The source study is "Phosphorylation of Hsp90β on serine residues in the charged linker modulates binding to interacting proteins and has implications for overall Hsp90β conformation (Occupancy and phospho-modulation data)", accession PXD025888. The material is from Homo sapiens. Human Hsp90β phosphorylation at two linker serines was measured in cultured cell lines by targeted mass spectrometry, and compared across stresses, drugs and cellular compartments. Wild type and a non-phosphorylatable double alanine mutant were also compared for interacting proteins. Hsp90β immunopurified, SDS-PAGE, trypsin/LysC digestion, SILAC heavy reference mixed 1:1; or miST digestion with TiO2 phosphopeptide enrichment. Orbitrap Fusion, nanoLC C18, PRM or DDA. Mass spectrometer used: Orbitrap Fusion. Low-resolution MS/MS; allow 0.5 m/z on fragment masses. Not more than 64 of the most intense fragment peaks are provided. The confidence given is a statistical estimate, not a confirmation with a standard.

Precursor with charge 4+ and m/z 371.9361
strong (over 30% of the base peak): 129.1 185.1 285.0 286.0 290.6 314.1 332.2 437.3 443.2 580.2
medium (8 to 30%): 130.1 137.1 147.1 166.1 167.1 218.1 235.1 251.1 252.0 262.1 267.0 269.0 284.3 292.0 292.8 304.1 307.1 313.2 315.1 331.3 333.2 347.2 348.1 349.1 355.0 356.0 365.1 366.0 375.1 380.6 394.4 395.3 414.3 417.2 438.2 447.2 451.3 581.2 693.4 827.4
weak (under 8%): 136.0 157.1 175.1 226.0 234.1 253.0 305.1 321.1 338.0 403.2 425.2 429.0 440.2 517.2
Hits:
- NNHLNQAIHEER[Label:13C(6)15N(4)], 99%
Calculated monoisotopic mass: 1483.7156 Da
Matched intensity: 31%
Cleavages seen: 7 of 11
Protein match: RalA-binding protein 1 (RALBP1, Q15311)
Location: 570-581
Species: Homo sapiens
Observed mass: 1483.715 Da
Order not fixed by the main ion series: N1-H3, L4-N5, Q6-A7
Fragment ions:
mz,ion
167.1,y1-H2O
185.1,y1
290.6,y4 2+
314.1,y2
338.0,a3
347.2,y5 2+
366.0,b3
425.2,y3-H2O
443.2,y3
447.2,y7 2+
580.2,y4
581.2,y4 isotope
693.4,y5